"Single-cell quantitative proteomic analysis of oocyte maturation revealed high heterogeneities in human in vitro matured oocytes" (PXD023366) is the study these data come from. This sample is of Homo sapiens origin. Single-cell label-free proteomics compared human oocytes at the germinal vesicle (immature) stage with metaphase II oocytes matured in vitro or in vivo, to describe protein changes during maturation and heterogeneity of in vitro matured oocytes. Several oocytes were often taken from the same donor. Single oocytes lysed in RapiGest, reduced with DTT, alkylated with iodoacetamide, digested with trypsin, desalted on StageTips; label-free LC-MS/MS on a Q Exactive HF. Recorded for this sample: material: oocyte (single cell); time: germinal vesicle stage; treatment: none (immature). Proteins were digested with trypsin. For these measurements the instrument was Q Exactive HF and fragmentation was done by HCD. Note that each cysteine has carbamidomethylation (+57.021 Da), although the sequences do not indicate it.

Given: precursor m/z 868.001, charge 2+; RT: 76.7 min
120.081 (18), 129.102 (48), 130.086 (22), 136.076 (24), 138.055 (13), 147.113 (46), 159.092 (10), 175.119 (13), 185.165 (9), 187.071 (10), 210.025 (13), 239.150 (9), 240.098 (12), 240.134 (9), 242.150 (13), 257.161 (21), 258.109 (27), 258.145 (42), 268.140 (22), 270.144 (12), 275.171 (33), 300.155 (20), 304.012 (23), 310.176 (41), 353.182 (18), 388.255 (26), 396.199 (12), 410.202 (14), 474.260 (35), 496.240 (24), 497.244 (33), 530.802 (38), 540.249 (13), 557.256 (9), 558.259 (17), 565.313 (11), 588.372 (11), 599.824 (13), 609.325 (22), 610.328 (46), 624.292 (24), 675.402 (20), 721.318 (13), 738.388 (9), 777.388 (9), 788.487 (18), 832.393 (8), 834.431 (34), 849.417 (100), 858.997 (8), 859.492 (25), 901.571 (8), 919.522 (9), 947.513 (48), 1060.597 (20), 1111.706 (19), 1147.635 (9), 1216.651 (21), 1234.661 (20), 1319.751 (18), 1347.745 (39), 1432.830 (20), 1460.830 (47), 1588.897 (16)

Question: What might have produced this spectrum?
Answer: (pyro)-QRQPMPIILSSLLQK - 99%

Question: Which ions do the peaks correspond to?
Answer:
mz,ion
147.113,y(1)
275.171,y(2)
388.255,y(3)
588.372,y(5)
675.402,y(6)
788.487,y(7)
901.571,y(8)
1111.706,y(10)
268.140,b(2)
396.199,b(3)
624.292,b(5)
834.431,b(7)
947.513,b(8)
474.260,b(8)++
1060.597,b(9)
530.802,b(9)++
1147.635,b(10)
1234.661,b(11)
1347.745,b(12)
1460.830,b(13)
1588.897,b(14)
129.102,y(1)-H2O
130.086,y(1)-NH3
257.161,y(2)-H2O
258.145,y(2)-NH3
565.313,b(10)-H2O++
1216.651,b(11)-H2O
609.325,b(11)-NH3++
919.522,a(8)
1319.751,a(12)
1432.830,a(13)
858.997,p-H2O++
859.492,p-NH3++
242.150,LQ internal

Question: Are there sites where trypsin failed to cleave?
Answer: After R2; 1 in total.